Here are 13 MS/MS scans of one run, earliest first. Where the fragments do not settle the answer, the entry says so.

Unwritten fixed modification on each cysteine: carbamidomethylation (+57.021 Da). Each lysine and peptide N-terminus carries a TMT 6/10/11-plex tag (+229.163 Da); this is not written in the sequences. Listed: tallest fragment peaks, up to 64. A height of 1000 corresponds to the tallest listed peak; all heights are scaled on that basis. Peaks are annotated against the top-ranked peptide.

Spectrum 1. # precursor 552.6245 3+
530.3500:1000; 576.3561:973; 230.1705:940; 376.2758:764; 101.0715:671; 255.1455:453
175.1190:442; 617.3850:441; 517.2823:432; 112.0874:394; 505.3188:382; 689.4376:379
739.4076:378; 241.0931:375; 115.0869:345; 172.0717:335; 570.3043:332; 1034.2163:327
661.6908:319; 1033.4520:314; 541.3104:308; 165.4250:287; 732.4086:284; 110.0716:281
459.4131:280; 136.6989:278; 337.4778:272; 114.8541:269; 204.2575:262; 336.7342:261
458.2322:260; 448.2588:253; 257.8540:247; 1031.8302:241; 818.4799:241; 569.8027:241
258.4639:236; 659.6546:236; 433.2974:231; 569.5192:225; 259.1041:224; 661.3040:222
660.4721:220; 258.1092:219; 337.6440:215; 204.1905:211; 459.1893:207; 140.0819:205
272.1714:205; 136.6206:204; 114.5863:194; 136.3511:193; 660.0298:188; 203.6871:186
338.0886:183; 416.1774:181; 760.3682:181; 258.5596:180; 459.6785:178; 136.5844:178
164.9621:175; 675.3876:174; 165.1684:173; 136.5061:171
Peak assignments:
175.12	y1 +R
272.17	y2 +P
541.31	y5 +PTA
739.41	y7 +PT
448.26	y8^2 +R
569.80	y11^2 +GAD
517.28	b3 +ATD
760.37	b6 +GAD
255.15	y2-NH3
112.09	imm. R-NH3
230.17	tag ion
570.30	y11^2 M+1
Hits:
1. ATDGADRPTPTAPR picked at isotope +1, probability 0.65

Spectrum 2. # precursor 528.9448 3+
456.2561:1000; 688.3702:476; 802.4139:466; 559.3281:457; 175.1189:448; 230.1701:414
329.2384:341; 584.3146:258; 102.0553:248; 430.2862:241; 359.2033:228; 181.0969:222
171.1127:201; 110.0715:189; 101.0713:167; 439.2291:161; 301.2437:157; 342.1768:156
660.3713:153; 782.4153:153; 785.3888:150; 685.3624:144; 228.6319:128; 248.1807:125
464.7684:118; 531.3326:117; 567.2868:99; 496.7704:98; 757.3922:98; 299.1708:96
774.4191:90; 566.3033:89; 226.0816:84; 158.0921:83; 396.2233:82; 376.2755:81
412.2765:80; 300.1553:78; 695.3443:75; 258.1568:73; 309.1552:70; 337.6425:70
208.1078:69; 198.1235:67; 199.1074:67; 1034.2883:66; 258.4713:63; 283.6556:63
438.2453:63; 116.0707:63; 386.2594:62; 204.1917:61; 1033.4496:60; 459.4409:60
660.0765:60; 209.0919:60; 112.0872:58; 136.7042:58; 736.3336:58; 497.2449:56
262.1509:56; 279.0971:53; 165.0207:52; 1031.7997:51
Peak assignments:
175.12	y1 +R
262.15	y2 +S
359.20	y3 +P
456.26	y4 +P
228.63	y4^2
584.31	y5 +Q
685.36	y6 +T
782.42	y7 +P
329.24	b1 +V
430.29	b2 +T
559.33	b3 +E
688.37	b4 +E
802.41	b5 +N
158.09	y1-NH3
342.18	y3-NH3
438.25	y4-H2O
439.23	y4-NH3
566.30	y5-H2O
567.29	y5-NH3
283.66	y5-H2O^2
412.28	b2-H2O
785.39	b5-NH3
301.24	a1
531.33	a3
660.37	a4
774.42	a5
171.11	internal-PT-CO
181.10	internal-PT-H2O
199.11	internal-PT
101.07	imm. Q
102.06	imm. E
112.09	imm. R-NH3
230.17	tag ion
Hits:
1. VTEENPTQPPSR picked at isotope +1, probability 0.99

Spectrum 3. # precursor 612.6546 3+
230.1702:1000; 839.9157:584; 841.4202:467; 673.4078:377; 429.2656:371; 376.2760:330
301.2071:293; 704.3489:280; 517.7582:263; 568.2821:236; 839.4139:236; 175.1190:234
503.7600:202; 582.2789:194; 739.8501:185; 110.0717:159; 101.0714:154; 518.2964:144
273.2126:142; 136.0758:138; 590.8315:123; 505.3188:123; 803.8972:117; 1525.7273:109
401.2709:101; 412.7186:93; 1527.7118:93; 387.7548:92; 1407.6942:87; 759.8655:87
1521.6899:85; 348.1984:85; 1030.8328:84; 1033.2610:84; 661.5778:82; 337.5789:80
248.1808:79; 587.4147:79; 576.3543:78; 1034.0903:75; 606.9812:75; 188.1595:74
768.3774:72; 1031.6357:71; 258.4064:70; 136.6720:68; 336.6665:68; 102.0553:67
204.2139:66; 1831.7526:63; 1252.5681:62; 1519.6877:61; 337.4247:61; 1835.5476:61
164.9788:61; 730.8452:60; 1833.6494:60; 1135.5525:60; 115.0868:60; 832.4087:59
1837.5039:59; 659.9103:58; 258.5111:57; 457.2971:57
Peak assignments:
376.28	y1 +K
505.32	y2 +E
576.35	y3 +A
673.41	y4 +P
1407.69	y11
704.35	y11^2
768.38	y12^2 +Q
301.21	b1 +A
429.27	b2 +Q
759.87	y12-NH3^2
273.21	a1
401.27	a2
606.98	p-NH3^3
101.07	imm. Q
102.06	imm. E
230.17	tag ion
Hits:
1. AQPSQAAEEPAEK + a sodium ion in place of a proton (+21.982 Da) (site open), probability 0.90

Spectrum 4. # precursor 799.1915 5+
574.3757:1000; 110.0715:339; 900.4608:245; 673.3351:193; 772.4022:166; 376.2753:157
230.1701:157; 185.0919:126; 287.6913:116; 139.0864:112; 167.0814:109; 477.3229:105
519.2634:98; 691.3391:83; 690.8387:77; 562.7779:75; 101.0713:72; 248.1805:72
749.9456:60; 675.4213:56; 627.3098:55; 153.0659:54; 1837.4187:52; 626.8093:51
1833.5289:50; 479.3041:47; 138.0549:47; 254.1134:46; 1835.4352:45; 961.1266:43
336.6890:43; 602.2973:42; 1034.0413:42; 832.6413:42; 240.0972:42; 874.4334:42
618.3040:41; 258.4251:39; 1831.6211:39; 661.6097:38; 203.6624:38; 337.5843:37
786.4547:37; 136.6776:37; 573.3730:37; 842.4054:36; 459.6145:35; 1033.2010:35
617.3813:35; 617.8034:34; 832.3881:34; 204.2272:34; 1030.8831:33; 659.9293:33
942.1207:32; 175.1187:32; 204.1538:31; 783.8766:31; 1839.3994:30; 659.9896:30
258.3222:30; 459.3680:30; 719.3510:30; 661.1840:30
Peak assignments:
376.28	y1 +K
477.32	y2 +T
574.38	y3 +P
287.69	y3^2
675.42	y4 +T
602.30	b4
673.34	b5 +A
772.40	b6 +V
900.46	b7 +Q
519.26	b8^2 +H
562.78	b9^2 +S
626.81	b10^2 +Q
690.84	b11^2 +Q
719.35	b12^2 +G
786.45	y5-H2O
617.80	b10-H2O^2
101.07	imm. Q
110.07	imm. H
230.17	tag ion
618.30	b10-H2O^2 M+1
627.31	b10^2 M+1
691.34	b11^2 M+1
Hits:
1. GEEGAVQHSQQGQENQDKDIADGCM(ox)ETPTK picked at isotope +1, probability 0.75
2. GEEGAVQHSQQGQEN(deam)QDKDIADGCM(ox)ETPTK, probability 0.05
A deamidated peptide is hard to tell from a heavier isotope of the unmodified one.

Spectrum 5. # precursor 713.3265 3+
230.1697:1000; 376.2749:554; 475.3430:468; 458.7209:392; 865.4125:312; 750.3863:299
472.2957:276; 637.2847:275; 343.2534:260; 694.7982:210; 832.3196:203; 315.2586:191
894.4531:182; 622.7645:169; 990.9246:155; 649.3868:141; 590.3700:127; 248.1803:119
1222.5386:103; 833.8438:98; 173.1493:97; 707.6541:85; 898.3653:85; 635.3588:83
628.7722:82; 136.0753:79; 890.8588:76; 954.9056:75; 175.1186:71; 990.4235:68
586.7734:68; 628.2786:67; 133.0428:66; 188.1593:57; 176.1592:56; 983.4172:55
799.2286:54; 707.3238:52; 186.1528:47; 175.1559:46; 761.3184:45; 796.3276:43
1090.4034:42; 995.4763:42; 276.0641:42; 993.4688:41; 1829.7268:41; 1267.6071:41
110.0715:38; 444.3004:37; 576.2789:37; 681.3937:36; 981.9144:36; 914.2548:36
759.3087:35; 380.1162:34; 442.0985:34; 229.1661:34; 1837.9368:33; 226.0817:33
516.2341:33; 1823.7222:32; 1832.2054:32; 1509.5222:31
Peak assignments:
376.27	y1 +K
475.34	y2 +V
590.37	y3 +D
894.45	y6 +GSC
516.23	y7^2 +D(na)
637.28	y9^2 +QN
694.80	y10^2 +D
833.84	y12^2 +YD
898.37	y13^2 +E
343.25	b1 +I
472.30	b2 +E
635.36	b3 +Y
750.39	b4 +D
865.41	b5 +D
993.47	b6 +Q
628.28	y9-H2O^2
628.77	y9-NH3^2
315.26	a1
444.30	a2
707.32	p-H2O^3
707.65	p-NH3^3
276.06	internal-CD
380.12	internal-QND(na)
442.10	internal-D(na)GSC
133.04	imm. C(cam)
136.08	imm. Y
230.17	tag ion
Hits:
1. IEYDDQNDGSCDVK and a sodium ion in place of a proton (+21.982 Da), position not fixed by the fragments, probability 0.90

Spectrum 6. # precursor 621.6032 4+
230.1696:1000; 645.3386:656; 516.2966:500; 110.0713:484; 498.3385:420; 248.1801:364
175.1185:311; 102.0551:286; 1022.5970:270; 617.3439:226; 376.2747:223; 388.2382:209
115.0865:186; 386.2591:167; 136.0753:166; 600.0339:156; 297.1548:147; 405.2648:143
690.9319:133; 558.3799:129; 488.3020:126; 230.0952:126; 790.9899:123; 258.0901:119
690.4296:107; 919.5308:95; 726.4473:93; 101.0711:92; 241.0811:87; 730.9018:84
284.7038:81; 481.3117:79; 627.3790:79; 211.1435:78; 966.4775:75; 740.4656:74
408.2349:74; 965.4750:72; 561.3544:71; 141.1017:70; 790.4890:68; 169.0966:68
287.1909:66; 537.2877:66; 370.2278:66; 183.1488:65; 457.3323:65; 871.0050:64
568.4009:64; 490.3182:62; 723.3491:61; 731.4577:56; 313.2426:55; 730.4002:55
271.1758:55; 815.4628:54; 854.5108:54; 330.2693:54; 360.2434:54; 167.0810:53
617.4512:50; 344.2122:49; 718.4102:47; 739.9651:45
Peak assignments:
175.12	y1 +R
498.34	y4 +PLL
627.38	y5 +E
726.45	y6 +V
854.51	y7 +Q
1022.60	y9 +PA
690.43	y10^2 +K
739.97	y11^2 +V
790.49	y12^2 +T
287.19	b1 +G
388.24	b2 +T
516.30	b3 +Q
645.34	b4 +E
730.40	b9^2
271.18	y2-NH3
481.31	y4-NH3
731.46	y11-NH3^2
370.23	b2-H2O
360.24	a2
488.30	a3
617.34	a4
297.15	internal-PAQ
558.38	internal-TVK
718.41	internal-CTVK
815.46	internal-PCTVK
101.07	imm. Q
102.06	imm. E
230.17	tag ion
690.93	y10^2 M+1
730.90	b9^2 M+1
740.47	y11^2 M+1
790.99	y12^2 M+1
Hits:
1. GTQEPCTVKPAQVEPLLR picked at isotope +2, probability 0.99

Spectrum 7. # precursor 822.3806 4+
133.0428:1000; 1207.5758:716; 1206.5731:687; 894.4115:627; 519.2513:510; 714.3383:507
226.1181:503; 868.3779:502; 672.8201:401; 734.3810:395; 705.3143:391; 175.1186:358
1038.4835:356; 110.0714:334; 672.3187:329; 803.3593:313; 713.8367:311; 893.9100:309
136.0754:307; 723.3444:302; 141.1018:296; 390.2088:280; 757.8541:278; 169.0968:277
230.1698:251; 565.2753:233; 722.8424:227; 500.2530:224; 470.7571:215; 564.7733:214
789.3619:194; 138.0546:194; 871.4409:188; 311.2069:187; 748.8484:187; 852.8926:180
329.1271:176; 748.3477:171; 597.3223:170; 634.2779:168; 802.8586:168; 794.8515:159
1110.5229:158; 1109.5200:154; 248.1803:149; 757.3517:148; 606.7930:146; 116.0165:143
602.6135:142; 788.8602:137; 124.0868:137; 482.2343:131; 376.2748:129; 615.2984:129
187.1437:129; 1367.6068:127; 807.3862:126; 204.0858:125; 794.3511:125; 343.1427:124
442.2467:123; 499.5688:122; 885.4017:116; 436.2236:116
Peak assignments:
175.12	y1 +R
390.21	y3 +SQ
519.25	y4 +E
634.28	y5 +D
705.31	y6 +A
868.38	y7 +Y
1038.48	y9 +GL
1109.52	y10 +A
1206.57	y11 +P
597.32	b3 +GFY
734.38	b4 +H
871.44	b5 +H
436.22	b5^2
500.25	b6^2 +Q
564.77	b7^2 +E
615.30	b8^2 +T
672.32	b9^2 +N
722.84	b10^2 +T
482.23	b10^3
802.86	b11^2 +C
1110.52	b7-H2O
713.84	b10-H2O^2
794.35	b11-NH3^2
893.91	b13-H2O^2
141.10	internal-PA-CO
169.10	internal-PA
226.12	internal-PAG
329.13	internal-CPA
110.07	imm. H
133.04	imm. C(cam)
136.08	imm. Y
230.17	tag ion
565.28	b7^2 M+1
672.82	b9^2 M+1
714.34	b10-H2O^2 M+1
723.34	b10^2 M+1
794.85	b11-NH3^2 M+1
803.36	b11^2 M+1
894.41	b13-H2O^2 M+1
1207.58	y11 M+1
Hits:
1. GFYHHQETNTCVTLCPAGLYADESQR picked at isotope +3, probability 0.90
2. GFYHHQETN(deam)TCVTLCPAGLYADESQR picked at isotope +2, probability 0.05
A deamidated peptide is hard to tell from a heavier isotope of the unmodified one.

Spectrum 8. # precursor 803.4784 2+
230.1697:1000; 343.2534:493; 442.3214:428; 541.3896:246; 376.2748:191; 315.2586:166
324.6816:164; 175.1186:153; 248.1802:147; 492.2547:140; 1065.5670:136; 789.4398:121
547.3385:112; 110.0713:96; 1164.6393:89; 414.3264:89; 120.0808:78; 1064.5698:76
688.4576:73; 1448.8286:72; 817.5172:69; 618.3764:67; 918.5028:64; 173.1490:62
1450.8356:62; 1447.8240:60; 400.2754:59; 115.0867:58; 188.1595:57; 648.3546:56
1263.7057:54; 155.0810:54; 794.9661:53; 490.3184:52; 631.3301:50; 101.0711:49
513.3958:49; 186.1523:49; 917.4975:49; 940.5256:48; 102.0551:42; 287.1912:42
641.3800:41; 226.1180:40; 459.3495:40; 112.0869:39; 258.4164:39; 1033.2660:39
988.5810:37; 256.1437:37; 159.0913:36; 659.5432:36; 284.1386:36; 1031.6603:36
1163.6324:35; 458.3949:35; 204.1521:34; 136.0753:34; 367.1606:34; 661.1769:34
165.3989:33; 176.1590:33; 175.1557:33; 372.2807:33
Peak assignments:
376.27	y1 +K
490.32	y2 +N
547.34	y3 +G
618.38	y4 +A
789.44	y6 +GN
917.50	y7 +Q
1064.57	y8 +F
1163.63	y9 +V
343.25	b1 +L
442.32	b2 +V
541.39	b3 +V
688.46	b4 +F
315.26	a1
414.33	a2
513.40	a3
101.07	imm. Q
120.08	imm. F
230.17	tag ion
918.50	y7 M+1
1065.57	y8 M+1
1164.64	y9 M+1
Hits:
1. LVVFQGNAGNK picked at isotope +1, probability 0.99

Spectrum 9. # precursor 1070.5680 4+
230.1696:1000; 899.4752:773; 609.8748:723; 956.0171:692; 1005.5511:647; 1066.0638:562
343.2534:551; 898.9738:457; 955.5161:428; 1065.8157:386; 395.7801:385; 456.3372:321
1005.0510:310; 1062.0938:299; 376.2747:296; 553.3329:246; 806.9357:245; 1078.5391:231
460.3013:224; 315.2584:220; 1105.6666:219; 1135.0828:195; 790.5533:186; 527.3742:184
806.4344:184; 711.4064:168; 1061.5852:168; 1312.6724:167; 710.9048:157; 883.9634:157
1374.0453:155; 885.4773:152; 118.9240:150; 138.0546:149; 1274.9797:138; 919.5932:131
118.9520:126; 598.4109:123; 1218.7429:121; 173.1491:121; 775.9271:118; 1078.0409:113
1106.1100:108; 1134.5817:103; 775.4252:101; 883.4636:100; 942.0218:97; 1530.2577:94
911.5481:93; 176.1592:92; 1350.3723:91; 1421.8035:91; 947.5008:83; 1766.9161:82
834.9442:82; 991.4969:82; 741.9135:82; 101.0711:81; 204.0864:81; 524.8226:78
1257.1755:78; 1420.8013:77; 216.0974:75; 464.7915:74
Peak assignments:
376.27	y1 +K
790.55	y3 +GK
395.78	y3^2
919.59	y4 +E
460.30	y4^2
524.82	y5^2 +E
1105.67	y6 +G
553.33	y6^2
1218.74	y7 +L
609.87	y7^2
1420.80	y9 +SD
710.90	y9^2
775.43	y10^2 +E
883.46	y12^2 +SE
1078.04	y16^2
1134.58	y17^2 +L
343.25	b1 +L
456.34	b2 +I
527.37	b3 +A
598.41	b4 +A
464.79	b7^2 +SSR
741.91	b13^2
806.43	b14^2 +E
834.94	b15^2 +G
898.97	b16^2 +Q
955.52	b17^2 +L
1005.05	b18^2 +V
1061.59	b19^2 +L
911.55	b7-NH3
315.26	a1
216.10	internal-SQ
101.07	imm. Q
230.17	tag ion
711.41	y9^2 M+1
775.93	y10^2 M+1
806.94	b14^2 M+1
883.96	y12^2 M+1
899.48	b16^2 M+1
956.02	b17^2 M+1
1005.55	b18^2 M+1
1062.09	b19^2 M+1
1078.54	y16^2 M+1
1135.08	y17^2 M+1
1421.80	y9 M+1
Hits:
1. LIAASSRPNQAGSEGQLVLSSSQSEESDLGEEGKK picked at isotope +3, probability 0.95

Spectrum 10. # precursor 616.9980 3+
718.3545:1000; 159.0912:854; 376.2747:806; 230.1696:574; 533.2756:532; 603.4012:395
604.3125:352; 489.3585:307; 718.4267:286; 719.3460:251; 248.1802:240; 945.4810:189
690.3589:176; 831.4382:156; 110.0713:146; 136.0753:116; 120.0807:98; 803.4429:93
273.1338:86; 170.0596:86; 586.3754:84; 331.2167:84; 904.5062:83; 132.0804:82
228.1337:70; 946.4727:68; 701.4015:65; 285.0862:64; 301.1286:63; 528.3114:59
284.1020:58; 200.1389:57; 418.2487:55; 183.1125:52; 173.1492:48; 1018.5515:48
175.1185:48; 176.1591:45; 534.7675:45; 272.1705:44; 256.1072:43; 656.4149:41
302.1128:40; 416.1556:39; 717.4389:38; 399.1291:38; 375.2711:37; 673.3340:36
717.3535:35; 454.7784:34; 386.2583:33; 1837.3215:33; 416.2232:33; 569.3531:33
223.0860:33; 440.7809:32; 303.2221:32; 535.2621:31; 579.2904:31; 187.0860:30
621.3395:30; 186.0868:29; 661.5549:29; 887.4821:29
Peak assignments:
376.27	y1 +K
489.36	y2 +L
603.40	y3 +N
718.43	y4 +N(deam)
904.51	y5 +W
1018.55	y6 +N
331.22	b1 +T
418.25	b2 +S
533.28	b3 +D
604.31	b4 +A
718.35	b5 +N
831.44	b6 +I
945.48	b7 +N
586.38	y3-NH3
701.40	y4-NH3
887.48	y5-NH3
303.22	a1
690.36	a5
803.44	a6
186.09	internal-AN
200.14	internal-NI-CO
228.13	internal-NI
273.13	internal-NW-CO
301.13	internal-NW
302.11	internal-WN(deam)
416.16	internal-NWN(deam)
159.09	imm. W
230.17	tag ion
Hits:
1. TSDANINWN(deam)NLK, probability 0.99

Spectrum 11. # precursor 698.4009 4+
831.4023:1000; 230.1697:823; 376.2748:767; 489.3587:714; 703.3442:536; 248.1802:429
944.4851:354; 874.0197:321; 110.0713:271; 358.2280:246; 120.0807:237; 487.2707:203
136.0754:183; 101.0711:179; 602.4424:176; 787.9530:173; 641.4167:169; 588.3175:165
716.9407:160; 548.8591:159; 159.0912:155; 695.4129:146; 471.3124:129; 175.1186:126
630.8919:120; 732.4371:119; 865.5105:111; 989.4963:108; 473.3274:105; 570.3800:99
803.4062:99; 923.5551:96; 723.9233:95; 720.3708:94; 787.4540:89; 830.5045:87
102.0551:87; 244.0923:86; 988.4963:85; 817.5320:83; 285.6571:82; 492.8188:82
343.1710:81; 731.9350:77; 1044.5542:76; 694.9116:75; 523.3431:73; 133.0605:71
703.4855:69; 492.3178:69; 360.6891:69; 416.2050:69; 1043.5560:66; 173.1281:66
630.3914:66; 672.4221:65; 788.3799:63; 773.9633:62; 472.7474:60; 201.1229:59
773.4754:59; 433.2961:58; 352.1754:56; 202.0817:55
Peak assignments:
376.27	y1 +K
489.36	y2 +L
602.44	y3 +L
703.49	y4 +T
817.53	y5 +N
716.94	y8^2 +KEE
773.48	y9^2 +L
830.50	y10^2 +N
874.02	y11^2 +S
923.56	y12^2 +V
358.23	b1 +Q
487.27	b2 +E
588.32	b3 +T
703.34	b4 +D
831.40	b5 +Q
944.49	b6 +L
1043.56	b7 +V
865.51	y11-NH3^2
803.41	a5
202.08	internal-SN
244.09	internal-DQ
672.42	internal-SNLK
101.07	imm. Q
102.06	imm. E
230.17	tag ion
1044.55	b7 M+1
Hits:
1. QETDQLVSNLKEENTLLK picked at isotope +1, probability 0.99

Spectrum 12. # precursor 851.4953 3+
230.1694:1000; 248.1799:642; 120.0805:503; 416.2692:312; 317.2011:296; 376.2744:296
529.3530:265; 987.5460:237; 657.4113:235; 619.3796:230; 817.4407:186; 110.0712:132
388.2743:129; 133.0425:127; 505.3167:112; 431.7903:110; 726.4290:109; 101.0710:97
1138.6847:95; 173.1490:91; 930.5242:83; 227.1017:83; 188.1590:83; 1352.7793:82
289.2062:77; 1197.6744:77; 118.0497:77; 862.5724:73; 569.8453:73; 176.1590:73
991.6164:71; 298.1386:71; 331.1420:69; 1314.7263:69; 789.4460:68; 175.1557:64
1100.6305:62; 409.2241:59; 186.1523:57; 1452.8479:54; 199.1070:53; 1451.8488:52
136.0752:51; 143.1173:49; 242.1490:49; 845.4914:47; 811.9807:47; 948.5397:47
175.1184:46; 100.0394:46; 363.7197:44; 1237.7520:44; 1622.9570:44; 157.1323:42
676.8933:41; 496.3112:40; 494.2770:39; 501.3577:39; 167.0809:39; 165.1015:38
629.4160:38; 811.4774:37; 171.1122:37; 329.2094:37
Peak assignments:
376.27	y1 +K
505.32	y2 +E
862.57	y3 +K
431.79	y3^2
991.62	y4 +E
496.31	y4^2
1138.68	y5 +F
569.85	y5^2
1237.75	y6 +V
619.38	y6^2
1352.78	y7 +D
676.89	y7^2
1451.85	y8 +V
726.43	y8^2
811.48	y10^2 +GI
317.20	b1 +S
416.27	b2 +V
529.35	b3 +L
657.41	b4 +Q
817.44	b5 +C
930.52	b6 +L
987.55	b7 +G
1100.63	b8 +I
1314.73	b10 +VD
289.21	a1
388.27	a2
501.36	a3
629.42	a4
789.45	a5
845.49	p-NH3^3
143.12	internal-LG-CO
171.11	internal-LG
242.15	internal-LQ
331.14	internal-CLG
101.07	imm. Q
120.08	imm. F
133.04	imm. C(cam)
230.17	tag ion
811.98	y10^2 M+1
1452.85	y8 M+1
Hits:
1. SVLQCLGIVDVFEKEK picked at isotope +1, probability 0.99

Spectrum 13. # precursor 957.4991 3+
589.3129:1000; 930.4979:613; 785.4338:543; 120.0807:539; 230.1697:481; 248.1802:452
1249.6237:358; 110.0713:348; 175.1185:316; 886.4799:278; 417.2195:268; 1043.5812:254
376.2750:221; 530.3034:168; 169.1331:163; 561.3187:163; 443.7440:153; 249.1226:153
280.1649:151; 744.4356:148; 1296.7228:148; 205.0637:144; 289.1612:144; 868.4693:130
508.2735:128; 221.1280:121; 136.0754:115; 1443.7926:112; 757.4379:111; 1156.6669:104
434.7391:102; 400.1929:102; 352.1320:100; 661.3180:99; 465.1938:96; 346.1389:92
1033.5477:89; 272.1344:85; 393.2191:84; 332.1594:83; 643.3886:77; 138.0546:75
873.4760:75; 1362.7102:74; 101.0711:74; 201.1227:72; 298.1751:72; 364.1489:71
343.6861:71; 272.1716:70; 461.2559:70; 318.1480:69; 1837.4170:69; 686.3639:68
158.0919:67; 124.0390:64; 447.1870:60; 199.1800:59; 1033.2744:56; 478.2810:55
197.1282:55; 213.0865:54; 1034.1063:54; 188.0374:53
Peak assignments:
175.12	y1 +R
289.16	y2 +N
417.22	y3 +Q
530.30	y4 +I
643.39	y5 +L
744.44	y6 +T
873.48	y7 +E
930.50	y8 +G
1043.58	y9 +I
1156.67	y10 +L
461.26	b3 +SSG
589.31	b4 +Q
686.36	b5 +P
785.43	b6 +V
886.48	b7 +T
1033.55	b8 +F
1249.62	b10 +TD
1362.71	b11 +I
158.09	y1-NH3
272.13	y2-NH3
400.19	y3-NH3
1296.72	y12-CH4SO
1443.79	y13-CH4SO
561.32	a4
757.44	a6
169.13	internal-PV-CO
197.13	internal-PV
201.12	internal-VT
205.06	internal-GM(ox)
221.13	internal-TF-CO
249.12	internal-TF
280.16	internal-PVT-H2O
298.18	internal-PVT
318.15	internal-GM(ox)L
346.14	internal-FTD-H2O
352.13	internal-FGM(ox)
364.15	internal-FTD
465.19	internal-TFTD
661.32	internal-PVTFTD
101.07	imm. Q
120.08	imm. F
230.17	tag ion
Hits:
1. SSGQPVTFTDIFGM(ox)LIGETLIQNR picked at isotope +1, probability 0.99

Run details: Sampled organism(s): Mus musculus. Recorded for this sample: material: primary lung fibroblasts; tmt channels: control, hypoosmotic, hyperosmotic, low temperature, high temperature (duplicates) mixed in one run. The enzyme used for digestion was trypsin. Spectra from Q Exactive, fragmentation method HCD.